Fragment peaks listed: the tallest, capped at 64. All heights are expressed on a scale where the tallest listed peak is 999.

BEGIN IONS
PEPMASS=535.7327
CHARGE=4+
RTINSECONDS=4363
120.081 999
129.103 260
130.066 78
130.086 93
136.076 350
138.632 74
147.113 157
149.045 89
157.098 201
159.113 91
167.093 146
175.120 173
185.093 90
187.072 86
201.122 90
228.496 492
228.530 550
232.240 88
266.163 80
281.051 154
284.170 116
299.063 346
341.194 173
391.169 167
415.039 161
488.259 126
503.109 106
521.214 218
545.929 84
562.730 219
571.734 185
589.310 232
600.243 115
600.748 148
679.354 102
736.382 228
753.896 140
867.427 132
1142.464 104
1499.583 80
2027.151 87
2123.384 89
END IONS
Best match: PSQMEHAMETMMFTFH[Carbamidomethyl]K
ID confidence: leaning, 70%
Observed mass: 2138.902 Da
Ion assignments: 120.081 Imm-F, 129.103 y1-18, 589.310 y4, 736.382 y5, 562.730 b10-18^2, 521.214 b9^2, 157.098 a2, 571.734 b10^2, 341.194 y2, 391.169 b7^2, 147.113 y1, 867.427 y6, 488.259 y3, 1142.464 b10, 130.086 y1-17, 185.093 b2

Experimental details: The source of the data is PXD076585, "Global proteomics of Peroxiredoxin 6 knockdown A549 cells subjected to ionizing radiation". The sample is from Homo sapiens. The sample: strain: A549; material: cells. The proteins had been digested by trypsin. Run on Orbitrap Exploris 480, fragmented with HCD.